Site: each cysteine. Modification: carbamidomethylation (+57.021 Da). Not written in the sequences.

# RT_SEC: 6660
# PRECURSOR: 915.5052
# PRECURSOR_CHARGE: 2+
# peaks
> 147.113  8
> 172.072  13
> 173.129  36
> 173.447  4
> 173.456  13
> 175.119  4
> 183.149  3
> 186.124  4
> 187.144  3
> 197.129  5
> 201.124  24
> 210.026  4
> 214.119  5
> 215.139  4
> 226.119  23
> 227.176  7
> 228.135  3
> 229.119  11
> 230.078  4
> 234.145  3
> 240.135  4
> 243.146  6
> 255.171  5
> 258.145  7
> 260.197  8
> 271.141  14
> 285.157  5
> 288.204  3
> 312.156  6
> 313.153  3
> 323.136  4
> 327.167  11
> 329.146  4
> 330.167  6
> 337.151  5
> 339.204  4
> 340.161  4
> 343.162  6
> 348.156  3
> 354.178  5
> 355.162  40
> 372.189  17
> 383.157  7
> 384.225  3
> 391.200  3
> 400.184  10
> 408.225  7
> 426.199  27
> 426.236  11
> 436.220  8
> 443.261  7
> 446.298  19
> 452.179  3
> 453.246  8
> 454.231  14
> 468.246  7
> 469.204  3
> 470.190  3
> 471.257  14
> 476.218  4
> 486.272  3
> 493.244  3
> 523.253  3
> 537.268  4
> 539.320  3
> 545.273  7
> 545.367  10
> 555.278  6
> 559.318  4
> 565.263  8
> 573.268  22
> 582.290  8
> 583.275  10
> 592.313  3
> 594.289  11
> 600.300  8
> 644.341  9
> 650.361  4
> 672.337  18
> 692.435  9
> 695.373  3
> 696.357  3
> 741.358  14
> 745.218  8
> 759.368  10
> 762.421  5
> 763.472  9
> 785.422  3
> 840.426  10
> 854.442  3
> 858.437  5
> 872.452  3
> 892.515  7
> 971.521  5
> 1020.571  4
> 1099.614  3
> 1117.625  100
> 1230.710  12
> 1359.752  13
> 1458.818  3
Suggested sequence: SIGNVEIPQEAFVSVLK
How sure: 99%
Runners-up: nothing close
Molecular formula: C83H136N20O26; Calculated mass: 1828.9935 Da; Intensity explained: 68%; Backbone bonds with an ion: 14 of 16; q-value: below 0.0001; Source protein: Elongation factor 4 (lepA, Q8RFD1); Position in protein: 585-601; Protein's organism: Fusobacterium nucleatum; Measured neutral mass: 1828.996 Da; Residues whose order the peaks leave open: S1-I2, S14-V15
Annotation:
y1 +K 147.11
y2 +L 260.20
y4 +SV 446.30
y5 +V 545.37
y6 +F 692.44
y7 +A 763.47
y8 +E 892.52
y9 +Q 1020.57
y10 +P 1117.63
y10^2 559.32
y11 +I 1230.71
y12 +E 1359.75
y13 +V 1458.82
b2 +SI 201.12
b3 +G 258.15
b4 +N 372.19
b5 +V 471.26
b6 +E 600.30
y10-H2O 1099.61
b3-H2O 240.14
b4-H2O 354.18
b4-NH3 355.16
b5-H2O 453.25
b5-NH3 454.23
b6-H2O 582.29
b6-NH3 583.28
b7-H2O 695.37
b7-NH3 696.36
a2 173.13
a5 443.26
int(GN) 172.07
int(NV-CO) 186.12
int(NV) 214.12
int(PQ) 226.12
int(VE) 229.12
int(GNV) 271.14
int(IGN) 285.16
int(QEA) 329.15
int(IPQ) 339.20
int(NVE) 343.16
int(EAF) 348.16
int(IGNV) 384.23
int(GNVE) 400.18
int(PQEA) 426.20
int(EIPQ) 468.25
int(QEAF) 476.22
int(PQEAF) 573.27
int(PQEAFV) 672.34

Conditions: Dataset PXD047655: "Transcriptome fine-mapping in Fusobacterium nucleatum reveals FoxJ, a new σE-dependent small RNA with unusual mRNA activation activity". The sample was prepared from Fusobacterium nucleatum subsp. nucleatum ATCC 23726. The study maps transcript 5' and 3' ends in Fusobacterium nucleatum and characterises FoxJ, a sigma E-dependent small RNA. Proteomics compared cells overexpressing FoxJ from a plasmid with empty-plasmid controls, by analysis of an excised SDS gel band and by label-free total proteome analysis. Sample details: strain: ATCC 23726; material: cells; genome: NZ_CP028109.1. Cleavage enzyme: trypsin. The fragmentation method was HCD, and the measurements were made on Orbitrap Fusion.